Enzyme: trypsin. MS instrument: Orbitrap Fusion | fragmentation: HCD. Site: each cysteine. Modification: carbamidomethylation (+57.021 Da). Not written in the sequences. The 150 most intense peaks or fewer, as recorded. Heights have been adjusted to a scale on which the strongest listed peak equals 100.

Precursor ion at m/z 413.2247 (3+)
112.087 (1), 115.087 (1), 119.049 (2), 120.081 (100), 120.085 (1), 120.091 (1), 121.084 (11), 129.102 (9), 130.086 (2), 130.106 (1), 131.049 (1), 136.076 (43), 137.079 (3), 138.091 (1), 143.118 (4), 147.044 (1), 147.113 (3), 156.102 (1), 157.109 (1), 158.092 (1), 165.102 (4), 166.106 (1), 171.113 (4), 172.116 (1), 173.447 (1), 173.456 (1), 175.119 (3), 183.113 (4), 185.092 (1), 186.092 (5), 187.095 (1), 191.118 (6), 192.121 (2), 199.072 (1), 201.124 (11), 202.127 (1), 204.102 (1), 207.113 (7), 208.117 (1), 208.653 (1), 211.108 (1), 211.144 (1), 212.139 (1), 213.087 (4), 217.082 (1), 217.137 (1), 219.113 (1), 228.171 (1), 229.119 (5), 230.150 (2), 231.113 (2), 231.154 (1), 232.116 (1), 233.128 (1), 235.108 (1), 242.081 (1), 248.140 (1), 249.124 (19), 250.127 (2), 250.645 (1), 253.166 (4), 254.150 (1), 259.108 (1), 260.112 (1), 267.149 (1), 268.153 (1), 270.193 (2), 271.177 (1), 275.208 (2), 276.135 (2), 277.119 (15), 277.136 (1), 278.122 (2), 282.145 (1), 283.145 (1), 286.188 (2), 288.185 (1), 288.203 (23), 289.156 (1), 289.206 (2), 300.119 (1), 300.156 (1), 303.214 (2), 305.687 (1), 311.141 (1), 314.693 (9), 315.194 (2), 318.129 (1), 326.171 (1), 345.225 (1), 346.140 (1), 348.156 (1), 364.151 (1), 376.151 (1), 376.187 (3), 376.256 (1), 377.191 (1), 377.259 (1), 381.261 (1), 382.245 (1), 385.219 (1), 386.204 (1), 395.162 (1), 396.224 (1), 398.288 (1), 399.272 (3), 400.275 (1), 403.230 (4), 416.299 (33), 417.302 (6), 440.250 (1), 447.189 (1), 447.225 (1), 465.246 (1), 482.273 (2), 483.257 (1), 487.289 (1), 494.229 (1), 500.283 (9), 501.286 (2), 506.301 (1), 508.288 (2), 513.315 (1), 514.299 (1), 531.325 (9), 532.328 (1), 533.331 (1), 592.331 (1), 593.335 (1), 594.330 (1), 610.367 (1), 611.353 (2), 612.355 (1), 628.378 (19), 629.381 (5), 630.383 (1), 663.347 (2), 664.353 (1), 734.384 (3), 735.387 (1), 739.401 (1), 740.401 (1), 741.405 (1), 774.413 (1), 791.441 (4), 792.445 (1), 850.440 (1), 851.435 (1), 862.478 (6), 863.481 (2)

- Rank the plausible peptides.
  {"FEVAYPDLRK": "firm, 99%"}

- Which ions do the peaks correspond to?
  y1 (147.113), y2 (303.214), y3 (416.299), y3++ (208.653), y4 (531.325), y5 (628.378), y5++ (314.693), y6 (791.441), y6++ (396.224), y7 (862.478), b2 (277.119), b3 (376.187), b4 (447.225), y1-H2O (129.102), y1-NH3 (130.086), y2-NH3 (286.188), y3-H2O (398.288), y3-NH3 (399.272), y4-H2O (513.315), y4-NH3 (514.299), y5-H2O (610.367), y5-NH3 (611.353), y5-H2O++ (305.687), y6-NH3 (774.413), b2-H2O (259.108), a2 (249.124), internal-VA-CO (143.118), internal-VA (171.113), internal-PD-CO (185.092), internal-EV-CO (201.124), internal-AY-CO (207.113), internal-EV-H2O (211.108), internal-PD (213.087), internal-EV (229.119), internal-AY (235.108), internal-LR (270.193), internal-EVA-H2O (282.145), internal-EVA (300.156), internal-PDL (326.171), internal-YPD (376.151), internal-DLR (385.219), internal-AYPD (447.189), internal-PDLR (482.273), imm(R-NH3) (112.087), imm(F) (120.081), imm(Y) (136.076), imm(F) 13C (121.084), y1-H2O 13C (130.106), imm(Y) 13C (137.079), internal-VA 13C (172.116), internal-EV-CO 13C (202.127), internal-AY-CO 13C (208.117), a2 13C (250.127), b2-H2O 13C (260.112), b2 13C (278.122), y5++ 13C (315.194), b3 13C (377.191), y3-NH3 13C (400.275), y3 13C (417.302), y4 13C (532.328), y4 13C2 (533.331), y5-NH3 13C (612.355), y5 13C (629.381), y5 13C2 (630.383), y6 13C (792.445), y7 13C (863.481)

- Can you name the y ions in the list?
  y1, y2, y3, y4, y5, y6 and y7.